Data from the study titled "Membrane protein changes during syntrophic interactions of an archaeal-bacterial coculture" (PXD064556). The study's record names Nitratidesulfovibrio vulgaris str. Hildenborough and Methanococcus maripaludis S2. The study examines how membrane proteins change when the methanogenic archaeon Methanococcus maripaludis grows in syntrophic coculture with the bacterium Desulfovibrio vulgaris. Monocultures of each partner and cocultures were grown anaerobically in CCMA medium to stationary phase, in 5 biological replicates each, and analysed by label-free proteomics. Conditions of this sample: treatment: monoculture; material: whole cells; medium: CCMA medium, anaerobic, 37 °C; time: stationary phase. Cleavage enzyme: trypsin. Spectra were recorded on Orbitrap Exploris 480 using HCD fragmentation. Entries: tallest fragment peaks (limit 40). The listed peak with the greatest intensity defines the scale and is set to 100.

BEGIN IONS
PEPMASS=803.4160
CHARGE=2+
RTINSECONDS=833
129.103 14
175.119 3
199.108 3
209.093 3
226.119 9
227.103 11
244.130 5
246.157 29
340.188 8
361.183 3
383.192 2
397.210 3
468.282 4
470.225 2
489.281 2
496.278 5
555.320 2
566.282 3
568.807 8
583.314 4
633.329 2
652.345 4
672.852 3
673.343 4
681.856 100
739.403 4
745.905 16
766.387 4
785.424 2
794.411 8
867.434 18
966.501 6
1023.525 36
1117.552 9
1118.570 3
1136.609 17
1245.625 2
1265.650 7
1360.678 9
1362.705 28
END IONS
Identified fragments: 175.119: y(1) +R, 246.157: y(2) +A, 361.183: y(3) +D, 489.281: y(4) +K, 652.345: y(5) +Y, 766.387: y(6) +N, 867.434: y(7) +T, 966.501: y(8) +V, 1023.525: y(9) +G, 1136.609: y(10) +L, 568.807: y(10)++, 1265.650: y(11) +E, 633.329: y(11)++, 1362.705: y(12) +P, 681.856: y(12)++, 745.905: y(13)++ +K, 244.130: b(2) +DK, 470.225: b(4) +PE, 583.314: b(5) +L, 739.403: b(7) +GV, 1117.552: b(10) +TNY, 1360.678: b(12) +KD, 672.852: y(12)-H2O++, 673.343: y(12)-NH3++, 226.119: b(2)-H2O, 227.103: b(2)-NH3, 566.282: b(5)-NH3, 794.411: precursor-H2O++, 340.188: internal PEL, 397.210: internal PELG, 468.282: internal KPEL, 496.278: internal PELGV
Top hit: DKPELGVTNYKDAR (prob. 0.99)
Calculated mass: 1604.8158 Da
Species: Methanococcus maripaludis
Measured neutral mass: 1604.817 Da